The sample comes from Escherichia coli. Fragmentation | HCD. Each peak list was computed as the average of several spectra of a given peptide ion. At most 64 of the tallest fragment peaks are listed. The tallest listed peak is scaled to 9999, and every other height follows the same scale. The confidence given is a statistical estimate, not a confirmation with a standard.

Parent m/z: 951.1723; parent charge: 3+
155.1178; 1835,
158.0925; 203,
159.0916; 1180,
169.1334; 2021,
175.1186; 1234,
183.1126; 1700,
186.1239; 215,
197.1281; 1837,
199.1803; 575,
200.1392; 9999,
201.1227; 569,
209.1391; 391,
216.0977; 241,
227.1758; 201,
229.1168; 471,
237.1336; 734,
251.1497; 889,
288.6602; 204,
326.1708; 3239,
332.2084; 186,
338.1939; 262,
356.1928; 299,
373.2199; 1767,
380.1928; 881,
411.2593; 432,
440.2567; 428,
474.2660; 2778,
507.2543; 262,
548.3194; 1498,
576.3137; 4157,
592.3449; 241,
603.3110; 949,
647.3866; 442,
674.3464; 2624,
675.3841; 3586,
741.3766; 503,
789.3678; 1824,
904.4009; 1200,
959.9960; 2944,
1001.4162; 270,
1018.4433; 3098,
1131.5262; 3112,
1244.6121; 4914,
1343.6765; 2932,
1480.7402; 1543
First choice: M(ox)IFGLKNIPVELHVLLNDDAETPTR
Confidence: 99%
Intensity explained: 69% | Bonds covered: 13 of 24 | Protein's organism: Escherichia coli
Fragment assignments: 1244.6121 is y11, 576.3137 is internal PVELH, 675.3841 is internal PVELHV, 326.1708 is internal PVE, 1131.5262 is y10, 1018.4433 is y9, 959.9960 is y17 2+, 1343.6765 is y12, 474.2660 is y4, 674.3464 is y6, 197.1281 is b2-CH4SO, 789.3678 is y7, 373.2199 is y3, 1480.7402 is y13, 175.1186 is y1, 904.4009 is y8, 603.3110 is y5, 251.1497 is internal LH, 380.1928 is internal ELH, 237.1336 is internal HV, 199.1803 is internal LL-CO, 201.1227 is internal VE-CO, 229.1168 is internal VE, 209.1391 is internal HV-CO, 356.1928 is y3-NH3, 1001.4162 is y9-NH3, 158.0925 is y1-NH3, 227.1758 is internal LL